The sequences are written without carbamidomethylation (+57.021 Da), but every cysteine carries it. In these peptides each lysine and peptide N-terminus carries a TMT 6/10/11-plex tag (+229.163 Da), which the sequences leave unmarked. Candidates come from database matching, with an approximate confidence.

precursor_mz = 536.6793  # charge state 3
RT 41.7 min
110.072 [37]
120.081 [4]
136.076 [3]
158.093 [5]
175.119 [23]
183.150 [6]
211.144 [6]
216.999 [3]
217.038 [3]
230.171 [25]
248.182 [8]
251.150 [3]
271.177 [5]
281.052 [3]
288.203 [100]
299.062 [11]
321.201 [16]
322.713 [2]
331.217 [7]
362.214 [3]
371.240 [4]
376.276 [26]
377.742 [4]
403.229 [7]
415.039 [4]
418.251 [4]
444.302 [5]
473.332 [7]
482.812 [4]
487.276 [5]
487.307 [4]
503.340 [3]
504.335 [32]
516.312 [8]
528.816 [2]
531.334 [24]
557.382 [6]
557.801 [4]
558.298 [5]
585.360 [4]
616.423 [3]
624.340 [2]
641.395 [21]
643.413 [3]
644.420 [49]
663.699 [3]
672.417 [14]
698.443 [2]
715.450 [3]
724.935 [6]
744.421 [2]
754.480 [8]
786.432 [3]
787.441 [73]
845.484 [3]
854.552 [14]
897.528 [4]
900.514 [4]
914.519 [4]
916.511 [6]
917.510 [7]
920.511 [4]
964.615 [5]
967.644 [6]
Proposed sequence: STLIPILHQK
How sure: 98%
Other contenders: none
Elemental formula: C69[13C]8H132N16[15N]2O18
Calculated monoisotopic mass: 1607.0176 Da
Error: -1.0 ppm
Share of listed intensity explained: 42%
Bond coverage: 7 of 9
Source protein: Sister chromatid cohesion protein PDS5 homolog A (Pds5a, A4L9P7)
Residues: 717-726
Precursor neutral mass: 1607.016 Da
Order not fixed by the main ion series: S1-T2, P5-I6
Fragment matches: b4+ = 644.420, immonium H = 110.072, y2+ = 504.335, y1+ = 376.276, tag ion = 230.171, b3+ = 531.334, y3+ = 641.395, y3++ = 321.201, b6+ = 854.552, y4+ = 754.480, b7+ = 967.644, y6+ = 964.615, y2-NH3+ = 487.307, y4++ = 377.742, y6++ = 482.812, b2+ = 418.251, a3+ = 503.340, a4+ = 616.423

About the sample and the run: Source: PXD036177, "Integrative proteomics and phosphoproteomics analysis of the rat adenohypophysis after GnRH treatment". Species: Rattus norvegicus. Experimental condition: material: adenohypophysis; multiplexed conditions: negative control and GnRH (gonadorelin) treated. Proteins were cut into peptides with trypsin. The mass spectrometer used was Q Exactive HF, with HCD as the fragmentation method.